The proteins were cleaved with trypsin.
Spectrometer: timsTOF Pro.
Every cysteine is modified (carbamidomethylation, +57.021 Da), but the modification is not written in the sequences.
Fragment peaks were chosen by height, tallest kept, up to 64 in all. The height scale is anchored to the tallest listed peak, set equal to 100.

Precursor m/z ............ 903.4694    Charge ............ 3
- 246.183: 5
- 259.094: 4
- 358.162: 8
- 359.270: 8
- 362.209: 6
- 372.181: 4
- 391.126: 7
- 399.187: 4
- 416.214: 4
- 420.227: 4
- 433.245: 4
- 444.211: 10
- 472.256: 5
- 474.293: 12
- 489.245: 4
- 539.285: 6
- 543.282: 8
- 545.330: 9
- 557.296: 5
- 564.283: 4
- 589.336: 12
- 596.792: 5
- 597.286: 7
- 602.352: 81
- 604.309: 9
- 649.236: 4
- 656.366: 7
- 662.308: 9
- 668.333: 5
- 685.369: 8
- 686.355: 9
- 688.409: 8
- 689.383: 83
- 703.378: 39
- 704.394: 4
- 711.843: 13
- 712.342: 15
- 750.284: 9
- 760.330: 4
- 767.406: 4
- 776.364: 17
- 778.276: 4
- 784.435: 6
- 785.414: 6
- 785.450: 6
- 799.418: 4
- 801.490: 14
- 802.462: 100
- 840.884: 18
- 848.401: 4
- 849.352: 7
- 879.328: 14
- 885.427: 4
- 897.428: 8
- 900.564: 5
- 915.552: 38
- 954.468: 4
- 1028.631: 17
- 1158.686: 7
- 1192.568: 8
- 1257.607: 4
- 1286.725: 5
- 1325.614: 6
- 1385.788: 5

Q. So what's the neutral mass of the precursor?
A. Evaluating 3 × (m/z − 1.00728) gives 2707.386 Da.

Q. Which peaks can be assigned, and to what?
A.
- y2, 246.183
- y4, 474.293
- y5, 545.330
- y6, 602.352
- y7, 689.383
- y8, 802.462
- y9, 915.552
- y10, 1028.631
- y12, 1286.725
- y13, 1385.788
- b3, 362.209
- b4, 433.245
- b6, 604.309
- b7, 703.378
- b11, 1192.568
- b5-H2O, 472.256
- b7-H2O, 685.369
- b7-NH3, 686.355
- b8-H2O, 784.435
- b8-NH3, 785.414
- internal EE, 259.094
- internal VEE, 358.162
- internal TCE, 391.126

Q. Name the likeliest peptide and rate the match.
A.
* TIFAGNVVTCEMVEELILSGADIVK [confident]

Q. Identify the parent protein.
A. GMP reductase (EDS130_LOCUS29561, A0A815C6M6, Adineta ricciae), residues 153 to 177 (shared; other genes: 6).